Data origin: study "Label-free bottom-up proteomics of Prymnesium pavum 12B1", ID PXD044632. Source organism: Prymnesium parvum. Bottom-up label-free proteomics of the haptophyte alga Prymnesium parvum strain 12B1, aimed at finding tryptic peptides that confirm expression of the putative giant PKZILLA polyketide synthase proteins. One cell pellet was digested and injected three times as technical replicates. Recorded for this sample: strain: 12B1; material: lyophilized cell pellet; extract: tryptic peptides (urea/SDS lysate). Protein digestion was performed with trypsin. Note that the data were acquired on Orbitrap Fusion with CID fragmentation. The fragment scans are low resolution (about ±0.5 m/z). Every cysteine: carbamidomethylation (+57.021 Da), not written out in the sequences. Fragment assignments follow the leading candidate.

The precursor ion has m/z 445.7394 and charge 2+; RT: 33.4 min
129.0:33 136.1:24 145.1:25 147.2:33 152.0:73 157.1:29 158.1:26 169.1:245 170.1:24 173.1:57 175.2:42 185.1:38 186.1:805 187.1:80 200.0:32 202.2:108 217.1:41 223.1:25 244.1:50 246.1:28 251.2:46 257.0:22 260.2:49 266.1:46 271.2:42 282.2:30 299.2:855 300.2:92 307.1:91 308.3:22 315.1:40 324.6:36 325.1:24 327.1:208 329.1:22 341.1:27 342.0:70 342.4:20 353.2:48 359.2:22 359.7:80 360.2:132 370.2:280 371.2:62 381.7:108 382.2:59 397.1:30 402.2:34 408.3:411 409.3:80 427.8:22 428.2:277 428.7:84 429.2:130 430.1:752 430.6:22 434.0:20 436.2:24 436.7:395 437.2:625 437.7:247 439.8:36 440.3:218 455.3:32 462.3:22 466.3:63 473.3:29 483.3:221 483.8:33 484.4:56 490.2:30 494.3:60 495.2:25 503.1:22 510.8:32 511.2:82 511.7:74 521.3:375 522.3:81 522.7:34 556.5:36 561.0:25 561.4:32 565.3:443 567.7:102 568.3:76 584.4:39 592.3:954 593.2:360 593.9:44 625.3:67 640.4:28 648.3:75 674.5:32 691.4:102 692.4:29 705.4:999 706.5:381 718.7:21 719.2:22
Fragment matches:
- y1 +K, 147.2
- y2 +C, 307.1
- y3 +T, 408.3
- y4 +L, 521.3
- y5 +A, 592.3
- y6 +L, 705.4
- b2 +GQ, 186.1
- b3 +L, 299.2
- b4 +A, 370.2
- b5 +L, 483.3
- b6 +T, 584.4
- b2-NH3, 169.1
- b3-NH3, 282.2
- b5-NH3, 466.3
- a3, 271.2
- precursor-H2O 2+, 437.2
- b4 13C, 371.2
- y3 13C, 409.3
- y4 13C, 522.3
- y5 13C, 593.2
- y6 13C, 706.5
Match: GQLALTCK (99%)
PTMs: only the fixed ones; Elemental formula: C37H67N11O12S; Theoretical neutral mass: 889.4691 Da; Intensity explained: 55%; Bond coverage: 6 of 7; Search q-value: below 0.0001; From protein: S1 motif domain-containing protein (AB1Y20_008465, A0AB34IUL3); Protein's organism: Prymnesium parvum; Order taken from the database: G1-Q2